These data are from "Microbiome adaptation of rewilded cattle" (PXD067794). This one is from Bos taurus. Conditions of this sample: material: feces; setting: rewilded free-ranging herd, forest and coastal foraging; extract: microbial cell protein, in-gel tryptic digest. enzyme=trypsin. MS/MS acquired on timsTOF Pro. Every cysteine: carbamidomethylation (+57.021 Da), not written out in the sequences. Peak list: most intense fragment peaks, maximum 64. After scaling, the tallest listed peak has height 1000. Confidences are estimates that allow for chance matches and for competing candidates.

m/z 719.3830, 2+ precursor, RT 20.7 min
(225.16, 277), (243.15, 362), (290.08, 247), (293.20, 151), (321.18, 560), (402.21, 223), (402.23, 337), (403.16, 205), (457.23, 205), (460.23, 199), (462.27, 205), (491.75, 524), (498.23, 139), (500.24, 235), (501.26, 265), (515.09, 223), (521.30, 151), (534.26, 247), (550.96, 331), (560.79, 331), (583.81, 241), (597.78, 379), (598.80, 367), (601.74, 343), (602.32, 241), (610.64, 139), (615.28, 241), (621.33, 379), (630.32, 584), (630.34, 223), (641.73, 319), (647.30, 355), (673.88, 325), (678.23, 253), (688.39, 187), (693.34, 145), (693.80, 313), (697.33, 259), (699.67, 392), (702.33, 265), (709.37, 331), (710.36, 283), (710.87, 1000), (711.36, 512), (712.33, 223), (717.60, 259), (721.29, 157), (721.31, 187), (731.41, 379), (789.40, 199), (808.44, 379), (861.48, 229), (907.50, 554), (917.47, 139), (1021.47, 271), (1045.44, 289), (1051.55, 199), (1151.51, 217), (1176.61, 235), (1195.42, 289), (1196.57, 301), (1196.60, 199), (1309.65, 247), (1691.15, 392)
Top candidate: KICEVVTSTVSSK [0.99]
Theoretical neutral mass: 1436.7545 Da
Precursor error: -2.1 ppm
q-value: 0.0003
From protein: Bactericidal permeability-increasing protein (BPI, P17453)
Location: 199-211
Measured neutral mass: 1436.751 Da
Peak annotations: 225.16 (b2-NH3), 321.18 (y3), 402.21 (b3), 402.23 (y4-H2O), 403.16 (int ICE), 501.26 (b9-NH3^2+), 598.80 (y11^2+), 630.32 (b5), 709.37 (y7), 710.36 (precursor-H2O^2+), 710.87 (precursor-NH3^2+), 808.44 (y8), 907.50 (y9), 917.47 (b8), 1196.57 (y11), 1309.65 (y12)